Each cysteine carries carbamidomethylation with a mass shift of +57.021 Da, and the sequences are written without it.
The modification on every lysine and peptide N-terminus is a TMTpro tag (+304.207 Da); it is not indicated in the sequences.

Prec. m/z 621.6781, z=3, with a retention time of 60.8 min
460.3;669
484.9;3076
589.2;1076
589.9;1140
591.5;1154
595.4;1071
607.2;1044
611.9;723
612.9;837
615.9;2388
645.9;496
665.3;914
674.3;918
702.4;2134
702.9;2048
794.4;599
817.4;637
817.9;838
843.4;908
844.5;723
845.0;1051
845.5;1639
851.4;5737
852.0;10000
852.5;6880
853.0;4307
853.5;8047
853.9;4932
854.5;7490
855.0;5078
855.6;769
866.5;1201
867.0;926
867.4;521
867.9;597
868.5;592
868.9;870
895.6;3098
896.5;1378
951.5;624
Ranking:
  SLCFRPGPALPSTR | 90%
Mods: only the fixed ones
Chemical formula: C76[13C]7H136N22[15N]2O22S
Calculated mass: 1862.0157 Da
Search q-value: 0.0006
Protein's organism: Homo sapiens
Measured neutral mass: 1862.012 Da
Order not fixed by the main ion series: S1-C3, F4-R5, P6-A9, P11-T13
Annotated peaks:
460.3;669 "y4"
484.9;3076 "b5++"
589.2;1076 "?"
589.9;1140 "?"
591.5;1154 "?"
595.4;1071 "?"
607.2;1044 "?"
611.9;723 "?"
612.9;837 "?"
615.9;2388 "prec-H2O+++"
645.9;496 "b9++"
665.3;914 "b3"
674.3;918 "?"
702.4;2134 "b10++"
702.9;2048 "?"
794.4;599 "?"
817.4;637 "?"
817.9;838 "?"
843.4;908 "?"
844.5;723 "?"
845.0;1051 "?"
845.5;1639 "b13++"
851.4;5737 "?"
852.0;10000 "?"
852.5;6880 "?"
853.0;4307 "?"
853.5;8047 "?"
853.9;4932 "?"
854.5;7490 "?"
855.0;5078 "?"
855.6;769 "?"
866.5;1201 "?"
867.0;926 "?"
867.4;521 "?"
867.9;597 "?"
868.5;592 "?"
868.9;870 "?"
895.6;3098 "y9"
896.5;1378 "y9 iso1"
951.5;624 "b5-NH3"

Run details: Origin (species): Homo sapiens. The study examines changes in RNA-binding proteins in malignant pleural mesothelioma using orthogonal organic phase separation (OOPS). Interfaces (RNA-bound proteins) and inputs (total proteome) of three patient-derived mesothelioma cell lines and healthy primary control cells grown under standard conditions were TMT-multiplexed and analysed, with each deposited result covering all cell lines. OOPS (AGPC phase partition) interfaces and inputs solubilised in RapiGest, reduced, alkylated, trypsin digested, TMTpro labelled, high-pH reverse-phase fractionated; nano-LC C18 on Orbitrap Eclipse, DDA with TMT MS2/MS3. Sample conditions: material: cultured cells; mixed conditions: mesothelioma patient-derived cell lines 7T, 8T, 13T and healthy primary control cells. Digestion enzyme: trypsin. Fragmentation was done with CID. Low-resolution MS/MS; allow 0.5 m/z on fragment masses.